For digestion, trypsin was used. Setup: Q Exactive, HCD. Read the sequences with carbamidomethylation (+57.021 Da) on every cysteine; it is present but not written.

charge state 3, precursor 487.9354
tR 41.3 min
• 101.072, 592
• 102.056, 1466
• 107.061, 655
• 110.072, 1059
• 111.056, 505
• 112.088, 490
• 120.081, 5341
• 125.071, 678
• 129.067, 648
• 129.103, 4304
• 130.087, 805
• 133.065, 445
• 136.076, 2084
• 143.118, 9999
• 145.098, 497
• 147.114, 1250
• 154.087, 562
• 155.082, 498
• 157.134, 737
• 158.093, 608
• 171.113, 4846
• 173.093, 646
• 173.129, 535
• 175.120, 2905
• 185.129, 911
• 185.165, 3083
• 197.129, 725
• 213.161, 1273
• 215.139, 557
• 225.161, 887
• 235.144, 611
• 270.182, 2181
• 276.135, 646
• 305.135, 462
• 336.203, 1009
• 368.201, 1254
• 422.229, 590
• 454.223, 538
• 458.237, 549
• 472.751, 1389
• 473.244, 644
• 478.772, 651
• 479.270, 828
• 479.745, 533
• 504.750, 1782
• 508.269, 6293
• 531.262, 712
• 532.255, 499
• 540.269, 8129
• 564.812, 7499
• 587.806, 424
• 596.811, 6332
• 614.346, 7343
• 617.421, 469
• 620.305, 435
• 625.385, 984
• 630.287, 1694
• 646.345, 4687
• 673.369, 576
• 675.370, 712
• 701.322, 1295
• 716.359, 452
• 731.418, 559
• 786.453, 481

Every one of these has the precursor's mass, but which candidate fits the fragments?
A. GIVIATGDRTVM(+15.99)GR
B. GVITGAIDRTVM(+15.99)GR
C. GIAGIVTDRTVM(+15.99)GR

Pick A, GIVIATGDRTVM(+15.99)GR.

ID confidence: 0.99
Peak identities: Imm-R-NH3 (112.09), a_2 (143.12), y_1-NH3 (158.09), b_2 (171.11), y_1 (175.12), b_3 (270.18), y_6-CH4SO²⁺ (336.20), y_6²⁺ (368.20), y_8-CH4SO²⁺ (422.23), y_8²⁺ (454.22), y_9-CH4SO²⁺ (472.75), y_9²⁺ (504.75), y_10-CH4SO²⁺ (508.27), y_10-H2O²⁺ (531.26), y_10²⁺ (540.27), y_11-CH4SO²⁺ (564.81), y_11-H2O²⁺ (587.81), y_11²⁺ (596.81), y_12-CH4SO²⁺ (614.35), y_12²⁺ (646.35)